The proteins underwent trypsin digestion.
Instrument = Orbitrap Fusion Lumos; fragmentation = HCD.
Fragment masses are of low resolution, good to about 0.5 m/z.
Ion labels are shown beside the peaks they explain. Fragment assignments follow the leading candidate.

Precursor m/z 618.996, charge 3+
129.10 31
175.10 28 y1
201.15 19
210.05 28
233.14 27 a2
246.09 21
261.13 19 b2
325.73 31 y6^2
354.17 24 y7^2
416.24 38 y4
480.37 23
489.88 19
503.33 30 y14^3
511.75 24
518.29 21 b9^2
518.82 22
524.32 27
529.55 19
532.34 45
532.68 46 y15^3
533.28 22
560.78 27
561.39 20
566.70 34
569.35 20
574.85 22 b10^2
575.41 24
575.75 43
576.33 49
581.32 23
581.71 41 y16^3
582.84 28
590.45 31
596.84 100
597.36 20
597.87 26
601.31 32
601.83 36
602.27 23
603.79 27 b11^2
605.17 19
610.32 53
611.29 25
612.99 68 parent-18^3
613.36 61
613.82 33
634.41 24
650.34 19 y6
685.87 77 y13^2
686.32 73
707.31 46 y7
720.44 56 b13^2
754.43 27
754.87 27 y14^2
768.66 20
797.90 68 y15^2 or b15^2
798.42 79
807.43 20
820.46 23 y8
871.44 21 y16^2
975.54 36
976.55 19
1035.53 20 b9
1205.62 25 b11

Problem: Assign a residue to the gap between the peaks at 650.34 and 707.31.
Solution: Observed 56.97, residue mass 57.02, matched to glycine (G).

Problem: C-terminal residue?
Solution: R (arginine).

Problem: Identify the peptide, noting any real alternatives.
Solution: LFSHPREPALGPHGPSR
Confidence: near certain, 99%

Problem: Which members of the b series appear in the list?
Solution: b2, b9, b10, b11 and b13.

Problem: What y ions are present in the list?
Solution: y1, y4, y6, y7, y8, y13, y14, y15 and y16.

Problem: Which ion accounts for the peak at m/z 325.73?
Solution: The m/z 325.73 peak is y6^2, meaning the last 6 residues (PHGPSR), charge 2+.